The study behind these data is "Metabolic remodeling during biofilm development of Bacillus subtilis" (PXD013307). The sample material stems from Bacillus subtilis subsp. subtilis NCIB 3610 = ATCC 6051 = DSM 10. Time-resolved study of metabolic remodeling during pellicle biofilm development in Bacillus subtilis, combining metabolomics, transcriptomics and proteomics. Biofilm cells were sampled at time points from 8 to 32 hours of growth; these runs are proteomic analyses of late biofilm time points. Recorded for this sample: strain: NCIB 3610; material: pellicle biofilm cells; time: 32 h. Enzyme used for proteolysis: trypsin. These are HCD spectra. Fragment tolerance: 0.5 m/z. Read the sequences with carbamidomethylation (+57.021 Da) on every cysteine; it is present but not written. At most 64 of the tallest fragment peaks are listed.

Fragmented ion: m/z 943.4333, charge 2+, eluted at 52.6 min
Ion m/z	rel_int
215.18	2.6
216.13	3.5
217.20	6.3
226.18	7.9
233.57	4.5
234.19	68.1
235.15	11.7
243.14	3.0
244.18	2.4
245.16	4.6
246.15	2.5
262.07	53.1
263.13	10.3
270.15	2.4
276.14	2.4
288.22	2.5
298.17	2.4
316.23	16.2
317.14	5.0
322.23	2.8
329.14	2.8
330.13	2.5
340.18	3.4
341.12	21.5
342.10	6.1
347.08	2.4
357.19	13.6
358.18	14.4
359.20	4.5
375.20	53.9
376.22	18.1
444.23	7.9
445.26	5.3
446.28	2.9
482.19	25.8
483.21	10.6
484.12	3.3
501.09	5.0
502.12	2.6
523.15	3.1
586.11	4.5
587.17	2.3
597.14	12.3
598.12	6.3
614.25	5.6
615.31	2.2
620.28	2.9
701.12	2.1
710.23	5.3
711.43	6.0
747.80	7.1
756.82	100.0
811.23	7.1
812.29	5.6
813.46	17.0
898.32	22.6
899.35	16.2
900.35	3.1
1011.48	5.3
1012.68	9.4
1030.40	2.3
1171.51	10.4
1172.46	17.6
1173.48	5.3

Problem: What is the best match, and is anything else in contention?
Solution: {"NFLPGADCLSTIDCFR": "very high"}

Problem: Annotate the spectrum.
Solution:
756.82 → y13^2
234.19 → a2
375.20 → b3
262.07 → b2
482.19 → y3
898.32 → y7
376.22 → b3 M+1
899.35 → y7 M+1
358.18 → b3-17
357.19 → b3-18
597.14 → y4
483.21 → y3 M+1
1171.51 → y9
444.23 → a4
811.23 → y6
598.12 → y4 M+1
710.23 → y5
1011.48 → y8
245.16 → b2-17
359.20 → b3-17 M+1
322.23 → y2
347.08 → a3

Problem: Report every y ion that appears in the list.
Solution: y2, y3, y4, y5, y6, y7, y8, y9 and y13.

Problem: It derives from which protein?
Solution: 3-phosphoshikimate 1-carboxyvinyltransferase (aroA, P20691), residues 40 to 55.

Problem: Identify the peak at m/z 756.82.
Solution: You are looking at y13^2 at m/z 756.82, which corresponds to the last 13 residues (PGADCLSTIDCFR), charge 2+.